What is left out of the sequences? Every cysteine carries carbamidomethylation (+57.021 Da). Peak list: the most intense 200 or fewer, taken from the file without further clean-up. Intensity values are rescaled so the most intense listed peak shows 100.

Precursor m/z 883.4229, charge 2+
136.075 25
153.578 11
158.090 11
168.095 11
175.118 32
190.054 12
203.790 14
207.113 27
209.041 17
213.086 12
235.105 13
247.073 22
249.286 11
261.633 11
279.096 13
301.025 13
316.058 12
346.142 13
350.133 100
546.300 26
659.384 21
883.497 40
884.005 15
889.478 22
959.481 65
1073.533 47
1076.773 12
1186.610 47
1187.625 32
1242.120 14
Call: AYDMVLNGNEIGGGSIR
Probability correct: 99%
Modifications: none; Calculated mass: 1764.8465 Da; Explained intensity: 64%; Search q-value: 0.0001; Species: Nitrospira moscoviensis; Observed mass: 1764.831 Da
Assigned peaks: 350.133 is b3 | 959.481 is y10 | 1073.533 is y11 | 1186.610 is y12 | 175.118 is y1 | 207.113 is a2 | 546.300 is y6 | 136.075 is Imm-Y | 247.073 is int DM | 659.384 is y7 | 235.105 is b2 | 346.142 is int DMV | 279.096 is int YD | 158.090 is y1-NH3

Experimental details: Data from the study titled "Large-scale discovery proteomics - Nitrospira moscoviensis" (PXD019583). Sample organism: Nitrospira moscoviensis. Recorded for this sample: run type: fraction series; strain: M-1; genome: NZ_CP011801.1; material: cells; medium: NOB mineral salts medium with nitrite; setting: membrane bioreactor, steady state; extract: soluble protein fraction, high pH reversed-phase fractionated; fraction: high pH fraction 4. The proteins underwent trypsin digestion. Mass spectrometer: Q Exactive.